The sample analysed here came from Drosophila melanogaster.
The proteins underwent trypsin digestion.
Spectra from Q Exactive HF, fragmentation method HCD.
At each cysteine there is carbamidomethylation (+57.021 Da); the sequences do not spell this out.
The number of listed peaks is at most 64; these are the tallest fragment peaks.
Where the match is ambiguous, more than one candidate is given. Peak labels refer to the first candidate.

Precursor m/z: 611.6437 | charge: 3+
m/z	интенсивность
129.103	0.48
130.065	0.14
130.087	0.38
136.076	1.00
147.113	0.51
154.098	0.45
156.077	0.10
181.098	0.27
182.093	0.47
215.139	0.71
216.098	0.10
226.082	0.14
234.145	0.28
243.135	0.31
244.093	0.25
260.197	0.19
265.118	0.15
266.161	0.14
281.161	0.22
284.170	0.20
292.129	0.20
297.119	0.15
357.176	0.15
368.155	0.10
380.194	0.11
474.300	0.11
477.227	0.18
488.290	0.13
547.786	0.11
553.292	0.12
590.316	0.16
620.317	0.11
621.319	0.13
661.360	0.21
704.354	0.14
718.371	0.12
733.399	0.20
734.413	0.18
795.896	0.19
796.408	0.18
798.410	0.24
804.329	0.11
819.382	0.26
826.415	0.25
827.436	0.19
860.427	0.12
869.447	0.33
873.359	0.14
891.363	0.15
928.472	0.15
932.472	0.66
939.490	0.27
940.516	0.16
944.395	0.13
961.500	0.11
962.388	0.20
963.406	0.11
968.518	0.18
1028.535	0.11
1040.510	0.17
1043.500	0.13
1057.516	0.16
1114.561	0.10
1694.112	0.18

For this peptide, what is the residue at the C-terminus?
Residue: lysine (K).

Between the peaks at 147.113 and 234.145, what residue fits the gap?
Observed 87.032, residue mass 87.032, matched to serine (S).

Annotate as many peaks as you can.
y1 +K (147.113), y2 +S (234.145), y4 +NE (477.227), y5 +L (590.316), y6 +A (661.360), y7 +H (798.410), y8 +A (869.447), y9 +V (968.518), y10²⁺ +H (553.292), y14²⁺ (795.896), y15²⁺ +E (860.427), b2 +LE (243.135), b3 +N (357.176), y1-H2O (129.103), y1-NH3 (130.087), a2 (215.139), internal LEH (380.194)

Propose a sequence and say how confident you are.
  LENELEHVAHALNESK - 99%

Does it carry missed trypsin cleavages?
Zero missed sites.

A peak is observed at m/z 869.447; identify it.
For m/z 869.447, the assignment is y8: the last 8 residues (AHALNESK), charge 1+.